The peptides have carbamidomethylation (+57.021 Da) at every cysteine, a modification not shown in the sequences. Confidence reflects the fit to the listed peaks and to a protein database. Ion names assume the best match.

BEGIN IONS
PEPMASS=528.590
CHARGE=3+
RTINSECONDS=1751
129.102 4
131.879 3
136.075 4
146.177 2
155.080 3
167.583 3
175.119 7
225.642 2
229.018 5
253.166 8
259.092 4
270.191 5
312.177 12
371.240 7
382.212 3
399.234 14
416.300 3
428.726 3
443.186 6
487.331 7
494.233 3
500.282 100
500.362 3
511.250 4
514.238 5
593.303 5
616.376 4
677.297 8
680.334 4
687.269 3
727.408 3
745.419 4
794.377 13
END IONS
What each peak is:
  794.38 b7
  312.18 y2
  677.30 y5
  175.12 y1
  514.24 y4
  593.30 b5
  680.33 b6
  136.08 imm Y
  494.23 b4
Likeliest peptide: RYSSVSNIYSDHR - confident, 99%
Chemical formula: C67H102N22O23; Calculated mass: 1582.7488 Da; Explained intensity: 23%; Bond coverage: 8 of 12; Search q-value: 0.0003; Protein's organism: Homo sapiens; Precursor neutral mass: 1582.748 Da; Order not fixed by the main ion series: R1-S4, S10-D11

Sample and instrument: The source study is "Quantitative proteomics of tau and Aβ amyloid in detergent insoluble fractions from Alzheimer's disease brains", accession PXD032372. The sample originates from Homo sapiens. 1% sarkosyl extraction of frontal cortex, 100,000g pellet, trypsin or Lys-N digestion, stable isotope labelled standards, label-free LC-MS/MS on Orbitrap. Conditions of this sample: material: frontal cortex; clinical group: Alzheimer's disease. Proteins were digested with trypsin. Instrument: Orbitrap Eclipse, HCD.